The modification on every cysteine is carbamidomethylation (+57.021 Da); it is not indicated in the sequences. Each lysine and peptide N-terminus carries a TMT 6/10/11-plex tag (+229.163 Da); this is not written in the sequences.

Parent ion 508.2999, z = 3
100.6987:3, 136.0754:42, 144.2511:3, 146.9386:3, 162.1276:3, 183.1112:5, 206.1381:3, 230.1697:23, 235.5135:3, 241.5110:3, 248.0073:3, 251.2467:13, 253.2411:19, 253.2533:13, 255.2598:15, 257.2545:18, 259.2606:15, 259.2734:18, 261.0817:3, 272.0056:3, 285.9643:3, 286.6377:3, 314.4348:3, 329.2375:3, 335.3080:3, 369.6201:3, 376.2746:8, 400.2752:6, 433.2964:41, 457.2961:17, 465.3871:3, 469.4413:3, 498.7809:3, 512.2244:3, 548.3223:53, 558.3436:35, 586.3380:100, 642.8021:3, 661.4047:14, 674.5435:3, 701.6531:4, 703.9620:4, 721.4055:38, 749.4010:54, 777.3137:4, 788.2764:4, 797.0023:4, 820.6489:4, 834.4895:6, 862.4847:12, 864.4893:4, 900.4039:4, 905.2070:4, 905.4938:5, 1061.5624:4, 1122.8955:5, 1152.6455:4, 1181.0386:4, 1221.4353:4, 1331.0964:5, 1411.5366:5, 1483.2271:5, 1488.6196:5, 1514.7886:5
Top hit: GLGEYLLDGK
Conf.: 99%
Alternatives: nothing close
Modifications: only the fixed ones
Error: -1.9 ppm
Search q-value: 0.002
Protein: Ferritin (MGAL_10B061171, A0A8B6GDF2)
Residues whose order the peaks leave open: G1-L2
Fragment ions:
100.6987:3 [none], 136.0754:42 [immonium Y], 144.2511:3 [none], 146.9386:3 [none], 162.1276:3 [none], 183.1112:5 [none], 206.1381:3 [none], 230.1697:23 [whole tag], 235.5135:3 [none], 241.5110:3 [none], 248.0073:3 [none], 251.2467:13 [none], 253.2411:19 [none], 253.2533:13 [none], 255.2598:15 [none], 257.2545:18 [none], 259.2606:15 [none], 259.2734:18 [none], 261.0817:3 [none], 272.0056:3 [none], 285.9643:3 [none], 286.6377:3 [none], 314.4348:3 [none], 329.2375:3 [none], 335.3080:3 [none], 369.6201:3 [none], 376.2746:8 [y1], 400.2752:6 [b2], 433.2964:41 [y2], 457.2961:17 [b3], 465.3871:3 [none], 469.4413:3 [none], 498.7809:3 [none], 512.2244:3 [none], 548.3223:53 [y3], 558.3436:35 [a4], 586.3380:100 [b4], 642.8021:3 [none], 661.4047:14 [y4], 674.5435:3 [none], 701.6531:4 [none], 703.9620:4 [none], 721.4055:38 [a5], 749.4010:54 [b5], 777.3137:4 [none], 788.2764:4 [none], 797.0023:4 [none], 820.6489:4 [none], 834.4895:6 [a6], 862.4847:12 [b6], 864.4893:4 [none], 900.4039:4 [none], 905.2070:4 [none], 905.4938:5 [none], 1061.5624:4 [none], 1122.8955:5 [none], 1152.6455:4 [none], 1181.0386:4 [none], 1221.4353:4 [none], 1331.0964:5 [none], 1411.5366:5 [none], 1483.2271:5 [none], 1488.6196:5 [none], 1514.7886:5 [none]

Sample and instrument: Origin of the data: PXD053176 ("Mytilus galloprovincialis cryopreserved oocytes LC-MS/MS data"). The sample was sourced from Mytilus galloprovincialis. Recorded for this sample: material: oocytes; multiplexed conditions: seawater control, DMSO 1.5 M, ethylene glycol 1.5 M, each cryoprotectant with flash freezing or monitored slow freezing; fraction: 5. Proteolysis was carried out with trypsin. MS used: LTQ Orbitrap Elite.